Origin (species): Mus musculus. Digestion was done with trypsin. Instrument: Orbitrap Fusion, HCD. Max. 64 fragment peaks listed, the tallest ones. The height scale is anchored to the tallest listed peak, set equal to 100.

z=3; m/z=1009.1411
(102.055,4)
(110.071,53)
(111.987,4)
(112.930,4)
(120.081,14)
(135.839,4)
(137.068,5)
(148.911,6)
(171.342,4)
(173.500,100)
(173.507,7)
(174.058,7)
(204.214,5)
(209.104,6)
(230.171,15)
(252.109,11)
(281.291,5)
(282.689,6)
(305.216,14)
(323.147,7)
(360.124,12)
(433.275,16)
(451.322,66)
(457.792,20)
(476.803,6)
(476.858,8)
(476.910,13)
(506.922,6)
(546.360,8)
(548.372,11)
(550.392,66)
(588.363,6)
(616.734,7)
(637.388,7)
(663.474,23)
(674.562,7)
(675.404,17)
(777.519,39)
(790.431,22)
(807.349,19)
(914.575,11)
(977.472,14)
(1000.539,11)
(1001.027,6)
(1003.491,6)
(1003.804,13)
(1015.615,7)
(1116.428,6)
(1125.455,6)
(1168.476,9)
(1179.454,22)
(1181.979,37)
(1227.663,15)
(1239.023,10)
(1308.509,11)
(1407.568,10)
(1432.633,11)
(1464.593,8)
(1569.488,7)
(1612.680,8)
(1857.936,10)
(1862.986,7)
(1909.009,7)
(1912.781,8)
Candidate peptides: {"[Acetyl]-MEGYQRPC[Carbamidomethyl]DEVGFNADEAHNIVK[TMTpro]": "99%"}
Modified residues: acetylation on the N-terminus, carbamidomethylation on C8 and a TMTpro tag on K23
Calculated mass: 3024.4030 Da
Precursor mass error: -0.5 ppm
Matched intensity: 50%
Bonds covered: 12 of 22
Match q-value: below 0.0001
Neutral mass: 3024.401 Da
Identified fragments:
(102.055,4) (E immonium)
(110.071,53) (H immonium)
(111.987,4) (n/a)
(112.930,4) (n/a)
(120.081,14) (F immonium)
(135.839,4) (n/a)
(137.068,5) (n/a)
(148.911,6) (n/a)
(171.342,4) (n/a)
(173.500,100) (n/a)
(173.507,7) (n/a)
(174.058,7) (b1)
(204.214,5) (n/a)
(209.104,6) (int(AH))
(230.171,15) (n/a)
(252.109,11) (int(HN))
(281.291,5) (n/a)
(282.689,6) (n/a)
(305.216,14) (whole tag)
(323.147,7) (int(AHN))
(360.124,12) (b3)
(433.275,16) (n/a)
(451.322,66) (y1)
(457.792,20) (y5^2)
(476.803,6) (n/a)
(476.858,8) (n/a)
(476.910,13) (n/a)
(506.922,6) (n/a)
(546.360,8) (n/a)
(548.372,11) (n/a)
(550.392,66) (y2)
(588.363,6) (n/a)
(616.734,7) (n/a)
(637.388,7) (n/a)
(663.474,23) (y3)
(674.562,7) (n/a)
(675.404,17) (n/a)
(777.519,39) (y4)
(790.431,22) (n/a)
(807.349,19) (b6)
(914.575,11) (y5)
(977.472,14) (n/a)
(1000.539,11) (n/a)
(1001.027,6) (n/a)
(1003.491,6) (n/a)
(1003.804,13) (n/a)
(1015.615,7) (n/a)
(1116.428,6) (n/a)
(1125.455,6) (n/a)
(1168.476,9) (n/a)
(1179.454,22) (b9)
(1181.979,37) (b20^2)
(1227.663,15) (n/a)
(1239.023,10) (n/a)
(1308.509,11) (b10)
(1407.568,10) (b11)
(1432.633,11) (n/a)
(1464.593,8) (b12)
(1569.488,7) (n/a)
(1612.680,8) (n/a)
(1857.936,10) (n/a)
(1862.986,7) (n/a)
(1909.009,7) (n/a)
(1912.781,8) (n/a)